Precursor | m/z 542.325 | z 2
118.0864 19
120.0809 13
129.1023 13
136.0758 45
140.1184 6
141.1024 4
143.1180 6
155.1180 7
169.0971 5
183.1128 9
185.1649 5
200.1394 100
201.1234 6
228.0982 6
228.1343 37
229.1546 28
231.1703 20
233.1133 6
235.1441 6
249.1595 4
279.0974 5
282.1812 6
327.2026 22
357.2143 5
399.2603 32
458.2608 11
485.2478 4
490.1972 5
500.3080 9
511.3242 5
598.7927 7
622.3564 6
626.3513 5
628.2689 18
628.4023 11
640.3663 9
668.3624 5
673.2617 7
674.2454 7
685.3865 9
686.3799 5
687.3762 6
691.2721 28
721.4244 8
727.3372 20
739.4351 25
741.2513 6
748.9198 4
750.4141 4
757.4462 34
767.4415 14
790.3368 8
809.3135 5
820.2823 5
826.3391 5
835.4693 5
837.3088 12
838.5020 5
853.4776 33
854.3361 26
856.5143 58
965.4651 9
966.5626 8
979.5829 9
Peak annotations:
118.0864 → y1
141.1024 → PA-CO internal
169.0971 → PA internal
200.1394 → a2
228.1343 → b2
231.1703 → y2
282.1812 → PAL internal
327.2026 → b3
357.2143 → VEK internal
399.2603 → y4
458.2608 → VEKT internal
500.3080 → y5
628.4023 → y6
668.3624 → b6-NH3
685.3865 → b6
739.4351 → y7-H2O
757.4462 → y7
835.4693 → b8-H2O
838.5020 → y8-H2O
853.4776 → b8
856.5143 → y8
966.5626 → b9
Proposed peptide: NLVEKTPALV - almost certain, 99%
Mods: none | Formula: C49H86N12O15 | Calculated monoisotopic mass: 1082.6336 Da | Matched intensity: 53% | Backbone bonds with an ion: 7 of 9 | Precursor neutral mass: 1082.635 Da | Residues the ladder does not order: N1-L2, P7-A8

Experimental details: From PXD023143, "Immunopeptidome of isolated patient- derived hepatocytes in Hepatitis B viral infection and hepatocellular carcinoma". Sample origin: Homo sapiens. Conditions of this sample: extract: HLA-I bound peptides (immunoprecipitation). The peptides were not produced by a protease digestion step. Peptides were fragmented with HCD and the spectra were recorded on Orbitrap Fusion Lumos.